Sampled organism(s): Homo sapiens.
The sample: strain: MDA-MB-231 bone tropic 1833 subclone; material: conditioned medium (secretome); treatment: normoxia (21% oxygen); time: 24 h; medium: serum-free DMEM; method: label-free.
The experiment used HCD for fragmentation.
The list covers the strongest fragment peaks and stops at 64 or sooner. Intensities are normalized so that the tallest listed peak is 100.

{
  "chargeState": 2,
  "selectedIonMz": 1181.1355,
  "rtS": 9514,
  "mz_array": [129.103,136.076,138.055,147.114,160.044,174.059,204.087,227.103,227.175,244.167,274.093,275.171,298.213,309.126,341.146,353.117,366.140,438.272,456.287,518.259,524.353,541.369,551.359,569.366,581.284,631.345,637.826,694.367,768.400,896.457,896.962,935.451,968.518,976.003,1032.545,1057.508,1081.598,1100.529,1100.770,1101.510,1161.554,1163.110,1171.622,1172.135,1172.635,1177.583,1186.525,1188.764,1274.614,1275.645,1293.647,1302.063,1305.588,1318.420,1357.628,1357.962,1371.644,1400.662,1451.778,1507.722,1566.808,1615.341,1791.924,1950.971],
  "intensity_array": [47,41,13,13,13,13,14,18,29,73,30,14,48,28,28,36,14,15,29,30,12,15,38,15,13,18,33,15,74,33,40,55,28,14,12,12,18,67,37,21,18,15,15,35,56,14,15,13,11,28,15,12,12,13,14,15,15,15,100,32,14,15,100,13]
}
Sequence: LLALGTPENPSWLSLHLQDQK via the M+1 peak
P(correct): 0.85
Lower-ranked matches: none found
Mods: none | Chemical formula: C107H170N28O32 | Explained intensity: 46% | Protein: Sex hormone-binding globulin (SHBG, P04278) | Position in protein: 265-285 | Measured neutral mass: 2360.256 Da (M+1 peak)
Annotated peaks: 147.11 y1, 275.17 y2, 518.26 y4, 631.35 y5, 768.40 y6, 968.52 y8, 1081.60 y9, 1451.78 y12, 1791.92 y15, 896.46 y15^2+, 227.18 b2, 298.21 b3, 569.37 b6, 129.10 y1-H2O, 551.36 b6-H2O, 541.37 a6, 1171.62 parent-H2O^2+, 1172.14 parent-NH3^2+, 341.15 internal PEN, 896.96 y15^2+ M+1, 1172.64 parent-NH3^2+ M+1